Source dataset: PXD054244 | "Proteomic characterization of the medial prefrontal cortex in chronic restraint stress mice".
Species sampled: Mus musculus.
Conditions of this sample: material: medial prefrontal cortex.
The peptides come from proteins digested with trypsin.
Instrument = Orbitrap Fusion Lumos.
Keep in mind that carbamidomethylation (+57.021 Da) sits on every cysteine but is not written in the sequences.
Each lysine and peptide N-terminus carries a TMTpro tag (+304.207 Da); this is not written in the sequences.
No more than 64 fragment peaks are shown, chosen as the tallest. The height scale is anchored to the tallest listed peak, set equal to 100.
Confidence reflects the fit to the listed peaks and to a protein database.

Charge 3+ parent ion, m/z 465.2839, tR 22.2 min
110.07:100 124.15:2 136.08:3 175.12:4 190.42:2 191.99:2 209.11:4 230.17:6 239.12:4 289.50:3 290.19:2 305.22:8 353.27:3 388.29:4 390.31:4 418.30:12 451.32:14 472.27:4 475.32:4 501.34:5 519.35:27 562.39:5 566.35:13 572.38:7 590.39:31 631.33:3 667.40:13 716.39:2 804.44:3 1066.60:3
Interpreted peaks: 451.32 = y(1), 566.35 = y(2), 667.40 = y(3), 804.44 = y(4), 418.30 = b(1), 519.35 = b(2), 590.39 = b(3), 472.27 = b(6)(2+), 501.34 = b(2)-H2O, 572.38 = b(3)-H2O, 390.31 = a(1), 562.39 = a(3), 209.11 = int. AH, 239.12 = int. HT, 110.07 = immonium H, 305.22 = intact tag
Match: LTAHTDK (prob. 0.99)
Formula: C49[13C]14H106N12[15N]4O18; Calculated mass: 1392.8222 Da; Error: +5.5 ppm; Share of listed intensity explained: 85%; Bonds covered: 6 of 6; Protein match: Periodic tryptophan protein 1 homolog (Pwp1, Q99LL5); Position in protein: 294-300; Precursor neutral mass: 1392.830 Da; Stretches of unproven order: none